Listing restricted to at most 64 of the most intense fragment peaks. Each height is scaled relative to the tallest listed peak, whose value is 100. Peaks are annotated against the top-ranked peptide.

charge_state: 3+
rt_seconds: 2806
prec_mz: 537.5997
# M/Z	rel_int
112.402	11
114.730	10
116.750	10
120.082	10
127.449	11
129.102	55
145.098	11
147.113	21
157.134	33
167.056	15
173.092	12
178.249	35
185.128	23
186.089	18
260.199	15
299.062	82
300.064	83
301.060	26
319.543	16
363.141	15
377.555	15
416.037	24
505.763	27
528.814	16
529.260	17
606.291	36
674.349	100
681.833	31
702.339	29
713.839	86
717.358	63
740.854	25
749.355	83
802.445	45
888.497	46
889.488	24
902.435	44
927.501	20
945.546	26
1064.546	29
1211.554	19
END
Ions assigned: 674.349 is y6 | 802.445 is y7 +K | 1064.546 is y9 +FD | 606.291 is y10^2+ +M[Oxidation] | 713.839 is y12^2+ +SQ | 749.355 is y13^2+ +A | 185.128 is b2 +IA | 717.358 is y13-64^2+ | 157.134 is a2 | 120.082 is imm F
Best hit: IASQM[Oxidation]FDKPSTVDR
Chance of being right: 90%
Alternative assignments: none found
Elemental formula: C68H111N19O24S
Theoretical neutral mass: 1609.7770 Da
Matched intensity: 39%
Species: Caenorhabditis elegans
Order not shown by the fragments: S3-Q4, F6-D7, P9-R14

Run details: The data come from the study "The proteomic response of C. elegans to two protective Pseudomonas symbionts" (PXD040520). The sample derives from Caenorhabditis elegans. Sample details: material: whole body; genotype: wild type; treatment: Escherichia coli OP50 (control); time: 12 h post L4 (young adult); medium: peptone-free medium plates. Proteolysis was carried out with trypsin. The spectra come from Orbitrap Fusion Lumos, and fragmentation was by HCD.